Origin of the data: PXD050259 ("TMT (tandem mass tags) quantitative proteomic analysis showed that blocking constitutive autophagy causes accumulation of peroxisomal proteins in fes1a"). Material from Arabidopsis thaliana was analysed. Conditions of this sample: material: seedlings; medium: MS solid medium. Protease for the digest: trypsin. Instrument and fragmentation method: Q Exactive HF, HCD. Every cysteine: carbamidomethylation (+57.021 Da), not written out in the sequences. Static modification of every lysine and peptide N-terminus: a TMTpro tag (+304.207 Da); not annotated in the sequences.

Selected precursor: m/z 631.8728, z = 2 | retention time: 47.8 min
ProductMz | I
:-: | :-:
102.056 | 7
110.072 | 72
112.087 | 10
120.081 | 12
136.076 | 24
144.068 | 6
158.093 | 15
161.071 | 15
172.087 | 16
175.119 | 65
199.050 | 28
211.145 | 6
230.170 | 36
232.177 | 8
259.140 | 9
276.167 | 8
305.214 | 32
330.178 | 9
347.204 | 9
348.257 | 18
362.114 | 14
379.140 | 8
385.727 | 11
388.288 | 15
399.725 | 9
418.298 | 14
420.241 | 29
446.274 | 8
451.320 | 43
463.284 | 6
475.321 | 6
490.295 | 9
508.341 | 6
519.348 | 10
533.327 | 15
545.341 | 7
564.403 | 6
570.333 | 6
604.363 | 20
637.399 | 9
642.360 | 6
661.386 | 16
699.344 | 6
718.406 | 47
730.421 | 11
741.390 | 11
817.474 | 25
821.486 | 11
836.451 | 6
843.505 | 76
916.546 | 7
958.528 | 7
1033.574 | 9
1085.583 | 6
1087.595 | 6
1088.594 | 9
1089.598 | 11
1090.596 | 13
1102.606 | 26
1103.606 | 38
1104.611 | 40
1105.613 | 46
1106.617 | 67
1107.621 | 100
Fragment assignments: 843.505 is y8, 175.119 is y1, 718.406 is b4, 305.214 is tag ion, 420.241 is b1, 817.474 is b5, 604.363 is b3, 158.093 is y1-NH3, 533.327 is b2, 730.421 is y7, 112.087 is immonium R-NH3, 347.204 is y3, 259.140 is y2-NH3, 330.178 is y3-NH3, 446.274 is y4, 276.167 is y2, 916.546 is b6, 545.341 is y5, 642.360 is y6-NH3
Plausible peptides:
1. DIANVVATR [99%]
Modifications: only the fixed ones | Formula: C48[13C]7H96N14[15N]2O17 | Calculated monoisotopic mass: 1261.7315 Da | Order taken from the database: none